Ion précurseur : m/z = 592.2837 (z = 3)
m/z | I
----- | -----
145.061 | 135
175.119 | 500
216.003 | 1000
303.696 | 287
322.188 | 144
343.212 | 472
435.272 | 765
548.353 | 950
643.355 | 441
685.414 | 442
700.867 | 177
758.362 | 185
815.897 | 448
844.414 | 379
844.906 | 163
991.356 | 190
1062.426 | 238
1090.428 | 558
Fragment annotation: 175.119 is y_1 +R; 322.188 is y_2 +F; 435.272 is y_3 +I; 548.353 is y_4 +L; 685.414 is y_5 +H; 343.212 is y_5++; 643.355 is y_10++; 700.867 is y_11++ +D; 815.897 is y_13++ +DD; 844.414 is y_14++ +G; 145.061 is b_2 +SG; 991.356 is b_9; 1090.428 is b_10 +V; 1062.426 is a_10
Candidates:
1. SGDDDERESVHLIFR - very strong
PTMs: none
Chemical formula: C74H115N23O28
Calculated mass: 1773.8282 Da
Precursor mass error: +0.6 ppm
Intensity explained: 78%
Bond coverage: 10 of 14
Protein match: MFS transporter (IGS65_006205, A0AAX1K0G0)
Neutral mass: 1773.829 Da
Order taken from the database: E6-S9

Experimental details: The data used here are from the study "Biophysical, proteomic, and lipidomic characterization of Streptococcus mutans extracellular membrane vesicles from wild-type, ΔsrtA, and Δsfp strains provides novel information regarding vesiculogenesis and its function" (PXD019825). The origin of the sample is Streptococcus mutans serotype C. Sample details: material: cytoplasmic membrane; medium: Terleckyj defined medium; genotype: sfp deletion. Protease: trypsin. The instrument used was Q Exactive HF.